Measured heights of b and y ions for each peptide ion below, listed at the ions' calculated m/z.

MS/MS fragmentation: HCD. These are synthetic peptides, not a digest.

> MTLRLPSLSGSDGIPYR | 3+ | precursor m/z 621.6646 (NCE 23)
175.119/3 <y1>
218.121/9 <y3²⁺>
233.095/8 <b2>
308.186/1 <b5²⁺>
338.182/2 <y2>
356.712/3 <b6²⁺>
400.228/6 <b7²⁺>
404.203/4 <y7²⁺>
432.714/3 <y8²⁺>
435.235/100 <y3>
456.770/15 <b8²⁺>
476.230/12 <y9²⁺>
500.286/23 <b9²⁺>
502.281/4 <b4>
528.797/10 <b10²⁺>
532.772/4 <y10²⁺>
548.319/7 <y4>
572.313/10 <b11²⁺>
605.341/35 <y5>
615.365/14 <b5>
624.815/7 <y12²⁺>
629.827/13 <b12²⁺>
658.337/21 <b13²⁺>
681.357/1 <y13²⁺>
712.417/1 <b6>
714.879/14 <b14²⁺>
720.367/26 <y6>
759.407/3 <y14²⁺>
799.449/20 <b7>
807.400/20 <y7>
815.949/19 <y15²⁺>
864.421/33 <y8>
866.473/16 <y16²⁺>
912.534/35 <b8>
951.453/30 <y9>
999.566/13 <b9>
1056.587/7 <b10>
1064.537/1 <y10>
1143.619/1 <b11>
1151.569/1 <y11>
1315.667/8 <b13>
1428.752/2 <b14>

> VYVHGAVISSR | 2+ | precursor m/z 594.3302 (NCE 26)
175.119/4 <y1>
262.151/2 <y2>
263.139/33 <b2>
349.183/5 <y3>
362.207/6 <b3>
413.730/100 <y8²⁺>
462.267/6 <y4>
463.264/57 <y9²⁺>
463.758/18 <b9²⁺>
499.266/20 <b4>
544.796/25 <y10²⁺>
556.288/5 <b5>
561.336/8 <y5>
627.325/5 <b6>
632.373/9 <y6>
689.394/60 <y7>
726.393/4 <b7>
826.453/35 <y8>
839.477/2 <b8>
925.521/13 <y9>
926.509/5 <b9>
1088.585/1 <y10>

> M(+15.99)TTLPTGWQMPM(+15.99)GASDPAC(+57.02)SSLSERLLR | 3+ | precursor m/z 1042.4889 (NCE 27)
175.119/16 <y1>
249.090/100 <b2>
350.138/41 <b3>
463.222/18 <b4>
694.869/57 <y12²⁺>
718.344/4 <b7>
981.972/50 <y18²⁺>
1047.492/21 <y19²⁺>
1111.522/16 <y20²⁺>
1204.561/6 <y21²⁺>
1332.122/88 <y24²⁺>
1388.731/34 <y12>
1439.188/7 <y26²⁺>

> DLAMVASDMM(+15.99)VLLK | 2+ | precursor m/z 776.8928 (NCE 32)
147.113/8 <y1>
229.118/59 <b2>
260.197/7 <y2>
300.155/100 <b3>
373.281/8 <y3>
431.196/22 <b4>
472.349/5 <y4>
476.746/1 <y8²⁺>
512.264/1 <y9²⁺>
530.264/7 <b5>
601.301/3 <b6>
619.385/3 <y5>
688.333/1 <b7>
750.425/6 <y6>
865.452/6 <y7>
952.484/21 <y8>
1023.521/46 <y9>
1081.436/1 <b10>
1122.590/24 <y10>
1253.630/8 <y11>
1324.667/2 <y12>

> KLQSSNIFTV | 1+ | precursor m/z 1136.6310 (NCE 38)
219.134/12 <y2>
242.186/42 <b2>
370.245/89 <b3>
457.277/36 <b4>
544.309/50 <b5>
658.352/100 <b6>
771.436/35 <b7>

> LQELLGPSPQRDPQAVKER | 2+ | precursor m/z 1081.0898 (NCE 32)
175.119/18 <y1>
242.150/3 <b2>
371.193/6 <b3>
432.257/3 <y3>
484.277/4 <b4>
597.361/2 <b5>
602.362/2 <y5>
662.360/2 <y11²⁺>
782.913/2 <y14²⁺>
827.473/100 <y7>
895.997/10 <y16²⁺>
942.500/2 <y8>
1063.578/3 <b10>
1334.706/63 <b12>
1987.061/3 <b18>

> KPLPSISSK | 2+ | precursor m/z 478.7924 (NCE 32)
147.113/9 <y1>
226.155/10 <b2>
234.145/9 <y2>
309.676/6 <y6²⁺>
321.177/13 <y3>
339.239/14 <b3>
362.224/1 <b7²⁺>
366.219/1 <y7²⁺>
405.740/1 <b8²⁺>
414.745/9 <y8²⁺>
434.261/5 <y4>
436.292/1 <b4>
521.293/4 <y5>
523.324/2 <b5>
618.346/100 <y6>
636.408/4 <b6>
723.440/5 <b7>
731.430/22 <y7>
810.472/8 <b8>
828.483/69 <y8>

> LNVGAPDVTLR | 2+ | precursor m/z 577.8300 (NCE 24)
228.134/84 <b2>
288.203/1 <y2>
327.203/20 <b3>
350.703/7 <y6²⁺>
384.224/5 <b4>
386.222/2 <y7²⁺>
389.251/3 <y3>
455.261/17 <b5>
464.267/11 <y9²⁺>
488.319/4 <y4>
521.288/3 <y10²⁺>
552.314/1 <b6>
603.346/1 <y5>
667.341/1 <b7>
700.399/100 <y6>
766.409/1 <b8>
771.436/14 <y7>
828.457/88 <y8>
927.526/40 <y9>
1041.569/2 <y10>

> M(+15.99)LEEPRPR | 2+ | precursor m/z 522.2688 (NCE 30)
175.119/36 <y1>
261.127/34 <b2>
263.166/99 <y4²⁺>
272.172/26 <y2>
327.688/53 <y5²⁺>
390.169/27 <b3>
392.209/14 <y6²⁺>
448.751/7 <y7²⁺>
519.212/21 <b4>
525.326/100 <y4>
654.368/12 <y5>
772.366/7 <b6>
783.411/21 <y6>
869.419/8 <b7>

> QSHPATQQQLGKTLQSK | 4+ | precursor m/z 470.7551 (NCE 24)
147.113/2 <y1>
234.145/10 <y2>
261.127/16 <b5²⁺>
311.651/7 <b6²⁺>
352.719/6 <y6²⁺>
353.157/23 <b3>
362.203/3 <y3>
375.680/16 <b7²⁺>
377.556/6 <y10³⁺>
381.229/37 <y7²⁺>
420.242/8 <y11³⁺>
437.771/67 <y8²⁺>
439.709/14 <b8²⁺>
453.925/6 <y12³⁺>
475.287/6 <y4>
501.801/59 <y9²⁺>
503.739/7 <b9²⁺>
509.954/100 <y14³⁺>
521.247/6 <b5>
555.641/3 <y15³⁺>
565.830/78 <y10²⁺>
576.335/17 <y5>
584.651/28 <y16³⁺>
629.859/33 <y11²⁺>
680.383/64 <y12²⁺>
704.430/3 <y6>
715.902/7 <y13²⁺>
750.353/7 <b7>
761.452/26 <y7>
764.428/49 <y14²⁺>
874.536/8 <y8>

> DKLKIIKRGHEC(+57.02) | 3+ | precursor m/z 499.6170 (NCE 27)
179.048/55 <y1>
244.129/18 <b2>
308.091/7 <y2>
329.640/1 <y5²⁺>
357.213/11 <b3>
393.687/2 <y6²⁺>
445.150/1 <y3>
450.229/6 <y7²⁺>
485.308/2 <b4>
498.340/2 <b8²⁺>
502.171/3 <y4>
506.771/21 <y8²⁺>
526.851/1 <b9²⁺>
570.819/49 <y9²⁺>
595.380/33 <b10²⁺>
598.392/2 <b5>
627.361/100 <y10²⁺>
658.273/2 <y5>
659.901/50 <b11²⁺>
691.408/1 <y11²⁺>
711.476/1 <b6>
786.368/2 <y6>
899.452/2 <y7>
1012.536/2 <y8>

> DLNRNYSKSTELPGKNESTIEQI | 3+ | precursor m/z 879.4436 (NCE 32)
132.102/38 <y1>
229.118/15 <b2>
260.160/66 <y2>
389.203/19 <y3>
496.251/8 <b8²⁺>
499.262/26 <b4>
531.277/12 <y9²⁺>
539.767/29 <b9²⁺>
590.291/19 <b10²⁺>
608.314/9 <y11²⁺>
613.305/63 <b5>
654.813/57 <b11²⁺>
711.355/90 <b12²⁺>
729.378/6 <y13²⁺>
759.881/16 <b13²⁺>
776.369/83 <b6>
788.392/15 <b14²⁺>
852.439/19 <b15²⁺>
863.401/100 <b7>
909.461/13 <b16²⁺>
973.982/32 <b17²⁺>
991.496/55 <b8>
1017.498/13 <b18²⁺>
1061.547/7 <y9>
1068.022/45 <b19²⁺>
1069.534/12 <y19²⁺>
1078.528/15 <b9>
1124.564/38 <b20²⁺>
1189.085/39 <b21²⁺>
1215.622/52 <y11>
1253.114/9 <b22²⁺>
1308.618/43 <b11>
1421.702/42 <b12>

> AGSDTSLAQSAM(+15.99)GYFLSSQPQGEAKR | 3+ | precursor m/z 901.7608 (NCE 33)
129.066/11 <b2>
175.119/69 <y1>
216.098/12 <b3>
331.125/11 <b4>
374.251/14 <y3>
560.315/24 <y5>
703.326/11 <b8>
785.426/100 <y7>
893.433/17 <y16²⁺>
913.485/21 <y8>
1000.517/35 <y9>
1087.549/51 <y10>
1200.633/32 <y11>
1347.702/27 <y12>
1567.786/10 <y14>